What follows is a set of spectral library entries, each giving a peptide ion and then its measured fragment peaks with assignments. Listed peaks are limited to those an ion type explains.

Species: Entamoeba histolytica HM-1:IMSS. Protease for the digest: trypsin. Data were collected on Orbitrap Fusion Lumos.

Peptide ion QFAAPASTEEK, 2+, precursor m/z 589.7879
ion at 129.102, 16.9 [y1-H2O]
ion at 130.086, 6.1 [y1-NH3]
ion at 141.102, 6.0 [internal-AP-CO]
ion at 147.113, 12.8 [y1]
ion at 169.097, 4.3 [internal-AP]
ion at 189.087, 1.3 [internal-ST]
ion at 219.113, 2.7 [internal-FA]
ion at 231.098, 2.7 [internal-TE]
ion at 240.135, 4.2 [internal-AAP]
ion at 248.139, 26.8 [a2]
ion at 256.129, 3.5 [internal-PAS]
ion at 258.124, 10.7 [b2-H2O]
ion at 258.143, 8.4 [y2-H2O]
ion at 259.108, 7.7 [b2-NH3]
ion at 276.135, 13.0 [b2]
ion at 276.156, 11.7 [y2]
ion at 311.171, 2.2 [internal-AAPA]
ion at 329.161, 12.2 [b3-H2O]
ion at 330.145, 36.7 [b3-NH3]
ion at 347.171, 11.2 [b3]
ion at 381.188, 28.5 [y7 2+]
ion at 387.188, 4.8 [y3-H2O]
ion at 400.197, 13.4 [b4-H2O]
ion at 401.179, 2.1 [b4-NH3]
ion at 405.198, 6.7 [y3]
ion at 486.219, 9.1 [internal-PASTE]
ion at 506.246, 7.0 [y4]
ion at 568.286, 2.4 [b6-H2O]
ion at 580.782, 29.6 [p-H2O 2+]
ion at 593.278, 18.4 [y5]
ion at 615.260, 7.5 [internal-PASTEE]
ion at 655.318, 2.8 [b7-H2O]
ion at 664.314, 12.7 [y6]
ion at 743.356, 8.9 [y7-H2O]
ion at 756.373, 1.7 [b8-H2O]
ion at 761.367, 100.0 [y7]
ion at 814.389, 1.7 [y8-H2O]
ion at 832.403, 16.4 [y8]
ion at 903.440, 33.4 [y9]
ion at 1014.456, 4.2 [b10-H2O]
ion at 1050.509, 5.4 [y10]
Est. probability: 99%

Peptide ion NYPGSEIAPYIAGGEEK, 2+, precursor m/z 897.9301
ion at 155.081, 9.5 [internal-PG]
ion at 157.133, 3.4 [internal-IA-CO]
ion at 185.128, 3.4 [internal-IA]
ion at 217.082, 3.7 [internal-SE]
ion at 224.103, 3.7 [internal-PGS-H2O]
ion at 242.114, 14.4 [internal-PGS]
ion at 242.150, 9.3 [internal-IAG]
ion at 250.119, 46.7 [a2]
ion at 258.144, 3.7 [y2-H2O]
ion at 261.123, 3.0 [internal-YP]
ion at 276.155, 5.7 [y2]
ion at 278.113, 8.1 [b2]
ion at 315.130, 2.5 [internal-AGGE]
ion at 371.156, 34.3 [internal-PGSE]
ion at 374.207, 2.7 [internal-PYI]
ion at 375.167, 6.1 [b3]
ion at 445.245, 3.5 [internal-IAPY]
ion at 462.219, 3.5 [y4]
ion at 484.240, 16.1 [internal-PGSEI]
ion at 519.241, 16.2 [y5]
ion at 555.278, 19.9 [internal-PGSEIA]
ion at 590.277, 22.3 [y6]
ion at 703.363, 7.5 [y7]
ion at 750.372, 4.6 [y15-H2O 2+]
ion at 759.376, 34.9 [y15 2+]
ion at 840.910, 2.8 [y16 2+]
ion at 866.427, 5.6 [y8]
ion at 945.466, 3.6 [y9-H2O]
ion at 963.477, 100.0 [y9]
ion at 1016.507, 2.4 [y10-H2O]
ion at 1034.514, 63.5 [y10]
ion at 1147.598, 19.5 [y11]
ion at 1363.672, 8.3 [y13]
ion at 1420.693, 13.5 [y14]
ion at 1517.748, 29.7 [y15]
Est. probability: 99%